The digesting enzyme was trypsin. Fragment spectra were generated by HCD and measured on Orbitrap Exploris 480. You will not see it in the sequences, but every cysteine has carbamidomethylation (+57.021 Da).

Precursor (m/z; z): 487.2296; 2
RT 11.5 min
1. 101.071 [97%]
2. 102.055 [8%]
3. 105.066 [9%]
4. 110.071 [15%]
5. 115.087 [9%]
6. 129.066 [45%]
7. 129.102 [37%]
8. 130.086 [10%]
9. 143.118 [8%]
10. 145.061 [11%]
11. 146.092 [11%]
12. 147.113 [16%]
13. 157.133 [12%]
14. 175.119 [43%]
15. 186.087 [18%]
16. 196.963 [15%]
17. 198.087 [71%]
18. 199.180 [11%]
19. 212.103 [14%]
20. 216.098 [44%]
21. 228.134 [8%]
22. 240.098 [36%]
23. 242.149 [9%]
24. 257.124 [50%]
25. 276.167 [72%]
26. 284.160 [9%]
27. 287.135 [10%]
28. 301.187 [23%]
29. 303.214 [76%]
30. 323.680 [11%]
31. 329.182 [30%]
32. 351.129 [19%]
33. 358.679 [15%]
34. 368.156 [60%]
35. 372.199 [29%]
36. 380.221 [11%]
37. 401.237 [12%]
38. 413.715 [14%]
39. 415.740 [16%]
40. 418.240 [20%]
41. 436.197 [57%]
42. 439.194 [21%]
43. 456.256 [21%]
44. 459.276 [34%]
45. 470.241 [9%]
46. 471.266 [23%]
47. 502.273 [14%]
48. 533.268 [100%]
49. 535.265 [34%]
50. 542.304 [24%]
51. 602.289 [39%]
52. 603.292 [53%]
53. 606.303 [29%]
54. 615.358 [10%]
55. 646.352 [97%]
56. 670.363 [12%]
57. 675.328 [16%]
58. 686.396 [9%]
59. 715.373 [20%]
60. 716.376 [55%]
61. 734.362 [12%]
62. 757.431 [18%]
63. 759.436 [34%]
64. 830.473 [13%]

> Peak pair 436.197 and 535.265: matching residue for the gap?
Gap of 99.068 observed, consistent with residue mass 99.068 for valine (V).

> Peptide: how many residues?
8 residues in total.

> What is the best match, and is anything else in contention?
[-17.0265]-QQQAVNM[+15.9949]R
Conf.: almost certain
Close rivals: none found

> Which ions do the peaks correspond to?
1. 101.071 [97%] Q immonium
2. 102.055 [8%] ?
3. 105.066 [9%] ?
4. 110.071 [15%] ?
5. 115.087 [9%] ?
6. 129.066 [45%] ?
7. 129.102 [37%] ?
8. 130.086 [10%] ?
9. 143.118 [8%] ?
10. 145.061 [11%] ?
11. 146.092 [11%] ?
12. 147.113 [16%] ?
13. 157.133 [12%] ?
14. 175.119 [43%] y1
15. 186.087 [18%] ?
16. 196.963 [15%] ?
17. 198.087 [71%] ?
18. 199.180 [11%] ?
19. 212.103 [14%] a2
20. 216.098 [44%] ?
21. 228.134 [8%] ?
22. 240.098 [36%] b2
23. 242.149 [9%] ?
24. 257.124 [50%] ?
25. 276.167 [72%] ?
26. 284.160 [9%] ?
27. 287.135 [10%] ?
28. 301.187 [23%] ?
29. 303.214 [76%] ?
30. 323.680 [11%] ?
31. 329.182 [30%] ?
32. 351.129 [19%] b3-NH3
33. 358.679 [15%] ?
34. 368.156 [60%] b3
35. 372.199 [29%] y3-CH4SO
36. 380.221 [11%] ?
37. 401.237 [12%] ?
38. 413.715 [14%] ?
39. 415.740 [16%] ?
40. 418.240 [20%] ?
41. 436.197 [57%] y3
42. 439.194 [21%] b4
43. 456.256 [21%] ?
44. 459.276 [34%] ?
45. 470.241 [9%] ?
46. 471.266 [23%] y4-CH4SO
47. 502.273 [14%] ?
48. 533.268 [100%] ?
49. 535.265 [34%] y4
50. 542.304 [24%] y5-CH4SO
51. 602.289 [39%] ?
52. 603.292 [53%] ?
53. 606.303 [29%] y5
54. 615.358 [10%] ?
55. 646.352 [97%] ?
56. 670.363 [12%] y6-CH4SO
57. 675.328 [16%] ?
58. 686.396 [9%] ?
59. 715.373 [20%] ?
60. 716.376 [55%] ?
61. 734.362 [12%] y6
62. 757.431 [18%] ?
63. 759.436 [34%] ?
64. 830.473 [13%] ?

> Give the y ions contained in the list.
y1, y3, y4, y5 and y6.

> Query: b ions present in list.
b2, b3 and b4.

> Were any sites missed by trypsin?
The peptide contains none.

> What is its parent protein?
Preprotein translocase subunit YajC (ScoT_56770, A0AA37FGS4, Streptomyces albidoflavus), residues 27 to 34.